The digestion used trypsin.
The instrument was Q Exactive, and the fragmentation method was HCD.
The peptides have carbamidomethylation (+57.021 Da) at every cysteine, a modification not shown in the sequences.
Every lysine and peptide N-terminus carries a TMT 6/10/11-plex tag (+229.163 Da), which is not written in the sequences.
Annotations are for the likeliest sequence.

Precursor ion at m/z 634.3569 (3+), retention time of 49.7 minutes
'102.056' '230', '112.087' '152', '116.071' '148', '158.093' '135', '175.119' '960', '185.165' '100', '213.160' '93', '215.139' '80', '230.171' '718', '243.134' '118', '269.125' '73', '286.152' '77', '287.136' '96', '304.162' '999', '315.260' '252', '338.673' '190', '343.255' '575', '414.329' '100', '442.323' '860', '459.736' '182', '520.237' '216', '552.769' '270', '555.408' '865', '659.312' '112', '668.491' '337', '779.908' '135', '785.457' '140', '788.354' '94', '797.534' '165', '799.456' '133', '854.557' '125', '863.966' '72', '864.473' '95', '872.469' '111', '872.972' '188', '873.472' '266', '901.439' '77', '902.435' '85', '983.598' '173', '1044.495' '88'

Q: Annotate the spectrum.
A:
y1 175.119
y2 304.162
y4 520.237
y5 2+ 338.673
y7 2+ 459.736
y9 2+ 552.769
y13 2+ 779.908
b1 343.255
b2 442.323
b3 555.408
b4 668.491
b5 797.534
b6 854.557
b7 983.598
b12 2+ 799.456
y1-NH3 158.093
y2-H2O 286.152
y2-NH3 287.136
y5-NH3 659.312
y6-NH3 788.354
y7-NH3 901.439
a1 315.260
a2 414.329
int(VI-CO) 185.165
int(VI) 213.160
int(LE-CO) 215.139
int(LE) 243.134
immonium E 102.056
immonium R-NH3 112.087
cleaved tag 230.171
y7-NH3 isotope 902.435

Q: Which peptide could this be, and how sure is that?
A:
1. LVILEGELERSEER [0.99]

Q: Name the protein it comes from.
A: Tropomyosin beta chain (Tpm2, P58774), residues 169 to 182.

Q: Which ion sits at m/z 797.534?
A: The peak at m/z 797.534 is the ion b5, which here means the first 5 residues (LVILE), charge 1+.

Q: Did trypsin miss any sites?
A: The peptide has 1, after R10.